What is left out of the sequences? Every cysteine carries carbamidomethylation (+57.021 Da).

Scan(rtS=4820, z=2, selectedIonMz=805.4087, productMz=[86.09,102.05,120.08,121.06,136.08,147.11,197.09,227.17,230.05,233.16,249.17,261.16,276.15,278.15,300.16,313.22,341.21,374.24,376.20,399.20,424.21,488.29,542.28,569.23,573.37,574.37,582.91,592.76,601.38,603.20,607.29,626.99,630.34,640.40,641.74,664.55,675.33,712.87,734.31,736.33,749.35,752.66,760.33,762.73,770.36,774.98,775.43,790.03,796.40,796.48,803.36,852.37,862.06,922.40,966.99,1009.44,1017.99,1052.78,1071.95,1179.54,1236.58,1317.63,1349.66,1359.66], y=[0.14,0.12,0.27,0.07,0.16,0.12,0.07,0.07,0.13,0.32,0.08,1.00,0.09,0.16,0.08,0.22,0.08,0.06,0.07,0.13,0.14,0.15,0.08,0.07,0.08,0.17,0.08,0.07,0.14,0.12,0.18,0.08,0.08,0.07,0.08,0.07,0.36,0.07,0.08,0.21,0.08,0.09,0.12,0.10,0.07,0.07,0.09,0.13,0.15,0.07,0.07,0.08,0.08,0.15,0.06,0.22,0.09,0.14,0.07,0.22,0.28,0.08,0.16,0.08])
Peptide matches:
  LFIGGISWETTEEK (99%)
Mods: none | Elemental formula: C74H112N16O24 | Precursor mass error: -0.4 ppm | Cleavages seen: 10 of 13 | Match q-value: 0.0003 | Protein match: Uncharacterized RNA-binding protein (L484_003718, W9S372) | Neutral mass: 1608.803 Da
Annotated peaks:
Imm-L/I: 86.09
Imm-F: 120.08
y1: 147.11
a2: 233.16
b2: 261.16
y2: 276.15
b3: 374.24
b5: 488.29
a6: 573.37
b6: 601.38
y5: 607.29
y12^2+: 675.33
y6: 736.33
precursor-H2O^2+: 796.40
y7: 922.40
y8: 1009.44
y10: 1179.54
y11: 1236.58
y12: 1349.66

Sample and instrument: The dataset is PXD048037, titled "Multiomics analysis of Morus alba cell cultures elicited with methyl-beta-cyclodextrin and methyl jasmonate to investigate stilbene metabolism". Species sampled: Morus alba. Conditions of this sample: material: suspension culture cells; extract: total protein, phenol extraction, tryptic digest. Cleaved with trypsin. Mass spectrometer: 6550 iFunnel Q-TOF LC/MS. Fragmentation method: CID.